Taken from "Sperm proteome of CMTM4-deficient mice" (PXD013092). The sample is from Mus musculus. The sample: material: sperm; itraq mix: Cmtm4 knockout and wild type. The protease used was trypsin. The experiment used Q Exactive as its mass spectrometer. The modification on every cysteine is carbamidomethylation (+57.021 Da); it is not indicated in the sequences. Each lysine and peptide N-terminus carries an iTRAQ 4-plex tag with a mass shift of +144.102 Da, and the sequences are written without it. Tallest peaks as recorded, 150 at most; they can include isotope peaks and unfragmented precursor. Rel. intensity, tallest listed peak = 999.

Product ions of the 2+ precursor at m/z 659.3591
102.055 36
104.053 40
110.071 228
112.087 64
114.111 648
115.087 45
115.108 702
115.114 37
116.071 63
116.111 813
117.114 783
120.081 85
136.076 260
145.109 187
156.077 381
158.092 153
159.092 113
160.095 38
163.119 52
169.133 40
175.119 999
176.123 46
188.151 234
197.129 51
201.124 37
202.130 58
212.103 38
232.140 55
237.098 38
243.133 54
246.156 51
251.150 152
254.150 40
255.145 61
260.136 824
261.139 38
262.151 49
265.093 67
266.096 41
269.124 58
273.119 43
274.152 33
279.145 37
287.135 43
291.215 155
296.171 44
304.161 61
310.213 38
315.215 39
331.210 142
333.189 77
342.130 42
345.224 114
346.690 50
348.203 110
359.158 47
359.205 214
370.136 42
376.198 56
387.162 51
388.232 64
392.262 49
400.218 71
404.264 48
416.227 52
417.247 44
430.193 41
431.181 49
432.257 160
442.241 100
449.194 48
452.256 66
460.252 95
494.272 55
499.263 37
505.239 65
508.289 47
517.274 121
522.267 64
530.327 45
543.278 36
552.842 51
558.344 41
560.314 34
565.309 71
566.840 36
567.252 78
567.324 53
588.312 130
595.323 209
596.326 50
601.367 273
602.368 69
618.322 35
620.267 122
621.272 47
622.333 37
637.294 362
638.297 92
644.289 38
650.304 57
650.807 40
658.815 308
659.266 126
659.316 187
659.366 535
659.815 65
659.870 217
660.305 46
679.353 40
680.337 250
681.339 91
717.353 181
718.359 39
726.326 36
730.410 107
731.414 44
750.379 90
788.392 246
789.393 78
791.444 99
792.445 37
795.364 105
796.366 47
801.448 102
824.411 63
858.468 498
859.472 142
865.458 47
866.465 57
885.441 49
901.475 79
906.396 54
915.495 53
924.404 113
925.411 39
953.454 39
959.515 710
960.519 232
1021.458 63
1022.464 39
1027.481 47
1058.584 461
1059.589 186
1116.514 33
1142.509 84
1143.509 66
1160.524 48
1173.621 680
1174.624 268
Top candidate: DVTGAEALLER (99%)
Precursor mass error: -1.6 ppm
Bonds covered: 10 of 10
From protein: Spectrin alpha chain, non-erythrocytic 1 (Sptan1, P16546)
Species: Mus musculus
Residues whose order the peaks leave open: none
Annotated peaks: 102.055 is imm(E), 112.087 is imm(R-NH3), 114.111 is reporter ion, 115.108 is reporter ion, 115.114 is reporter ion, 116.111 is reporter ion, 117.114 is reporter ion, 145.109 is intact tag, 158.092 is y1-NH3+, 175.119 is y1+, 176.123 is y1+ isotope, 201.124 is internal VT, 232.140 is a1+, 243.133 is internal LE, 260.136 is b1+, 261.139 is b1+ isotope, 287.135 is y2-NH3+, 304.161 is y2+, 331.210 is a2+, 359.158 is internal TGAE, 359.205 is b2+, 400.218 is y3-NH3+, 417.247 is y3+, 432.257 is a3+, 442.241 is b3-H2O+, 460.252 is b3+, 499.263 is b4-H2O+, 517.274 is b4+, 530.327 is y4+, 560.314 is a5+, 588.312 is b5+, 601.367 is y5+, 602.368 is y5+ isotope, 717.353 is b6+, 718.359 is b6+ isotope, 730.410 is y6+, 731.414 is y6+ isotope, 788.392 is b7+, 789.393 is b7+ isotope, 801.448 is y7+, 858.468 is y8+, 859.472 is y8+ isotope, 901.475 is b8+, 959.515 is y9+, 960.519 is y9+ isotope, 1058.584 is y10+, 1059.589 is y10+ isotope